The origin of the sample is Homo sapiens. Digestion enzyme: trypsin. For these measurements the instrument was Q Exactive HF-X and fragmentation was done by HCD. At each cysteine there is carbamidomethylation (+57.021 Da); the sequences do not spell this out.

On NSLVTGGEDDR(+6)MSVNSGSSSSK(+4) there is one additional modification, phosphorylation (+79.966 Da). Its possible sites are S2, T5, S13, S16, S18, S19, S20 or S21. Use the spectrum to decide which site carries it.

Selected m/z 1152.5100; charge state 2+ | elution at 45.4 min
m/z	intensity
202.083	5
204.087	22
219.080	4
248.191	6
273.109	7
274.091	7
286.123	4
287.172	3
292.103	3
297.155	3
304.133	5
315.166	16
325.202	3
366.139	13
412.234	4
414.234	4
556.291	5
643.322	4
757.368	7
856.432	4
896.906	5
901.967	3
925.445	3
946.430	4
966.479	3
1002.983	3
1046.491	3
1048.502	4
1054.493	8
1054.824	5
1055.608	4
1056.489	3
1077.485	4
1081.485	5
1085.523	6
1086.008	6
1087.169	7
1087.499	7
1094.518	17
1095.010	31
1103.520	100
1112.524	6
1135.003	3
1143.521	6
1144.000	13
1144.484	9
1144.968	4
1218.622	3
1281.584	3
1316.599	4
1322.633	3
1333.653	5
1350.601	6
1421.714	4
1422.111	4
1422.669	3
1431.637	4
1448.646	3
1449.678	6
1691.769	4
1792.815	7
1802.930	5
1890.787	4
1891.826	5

So it is S13: NSLVTGGEDDR(+6)MS(ph)VNSGSSSSK(+4). The modification must be on S13, not on S16, to fit y7 at 643.322, y8 at 757.368 and y9 at 856.432. For y6 at 556.291, y7 at 643.322 and y8 at 757.368, S13 gives a match and placement on S18 gives none. Modification at S13 explains y6 at 556.291, y7 at 643.322 and y8 at 757.368; modification at S19 does not.

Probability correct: 99%
Explained peaks:
p-H3PO4(2+) 1103.520
b3 315.166
p-NH3(2+) 1144.000
y18-H3PO4 1792.815
y8 757.368
b14-H3PO4 1449.678
p-H2O(2+) 1143.521
b13-H3PO4 1350.601
y13-H3PO4 1333.653
b2 202.083
y18-H3PO4(2+) 896.906
y6 556.291
y19-H3PO4(2+) 946.430
b4 414.234
y17-H3PO4 1691.769
y7 643.322
y12 1316.599
y18 1890.787
y13 1431.637
y4 412.234
y9 856.432
y12-H3PO4 1218.622
y11-H3PO4 1056.489
b3-H2O 297.155
y3 325.202
y10-H3PO4 925.445
b12 1281.584
y21-H3PO4(2+) 1046.491
y14-H3PO4 1448.646
y20-H3PO4(2+) 1002.983
a3 287.172